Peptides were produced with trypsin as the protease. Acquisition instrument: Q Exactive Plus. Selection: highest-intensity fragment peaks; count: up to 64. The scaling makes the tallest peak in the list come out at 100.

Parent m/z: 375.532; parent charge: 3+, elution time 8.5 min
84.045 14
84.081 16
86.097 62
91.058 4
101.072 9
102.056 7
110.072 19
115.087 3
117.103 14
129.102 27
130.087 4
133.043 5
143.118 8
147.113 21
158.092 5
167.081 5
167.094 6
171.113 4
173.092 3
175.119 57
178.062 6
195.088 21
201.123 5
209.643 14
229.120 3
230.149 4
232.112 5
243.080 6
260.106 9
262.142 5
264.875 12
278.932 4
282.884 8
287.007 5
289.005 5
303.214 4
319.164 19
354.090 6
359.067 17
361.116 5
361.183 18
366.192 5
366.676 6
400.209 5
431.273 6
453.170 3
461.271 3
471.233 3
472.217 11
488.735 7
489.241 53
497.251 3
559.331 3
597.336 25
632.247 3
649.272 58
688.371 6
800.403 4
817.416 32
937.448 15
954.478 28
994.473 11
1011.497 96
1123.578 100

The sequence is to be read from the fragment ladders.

A neutral mass of 1123.574 Da follows from the precursor at m/z 375.532 with charge 3+.

y ladder, read from the C-terminal end, beginning with water plus a proton (19.018):
y1 175.119: +156.101 = R
y2 303.214: +128.095 = K
y3 431.273: +128.059 = Q
y4 559.331: +128.058 = Q
y5 688.371: +129.040 = E
y6 817.416: +129.045 = E
y7 954.478: +137.062 = H
y8 1011.497: +57.019 = G
From the final y ion to the full peptide (MH+): 113.08 = L/I

LGHEEQQKR, calculated mass 1123.573 Da, is the peptide that was matched. The masses do not tell L from I, so that choice is not read from the ladders.

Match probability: 0.99
Peak assignments:
175.12: y1
303.21: y2
431.27: y3
559.33: y4
688.37: y5
817.42: y6
954.48: y7
1011.50: y8
171.11: b2
158.09: y1-NH3
400.21: y6-H2O++
937.45: y7-NH3
994.47: y8-NH3
497.25: y8-H2O++
143.12: a2
453.17: internal GHEE
84.05: Imm-E-H2O
84.08: Imm-K-NH3
86.10: Imm-L/I
101.07: Imm-Q
102.06: Imm-E
110.07: Imm-H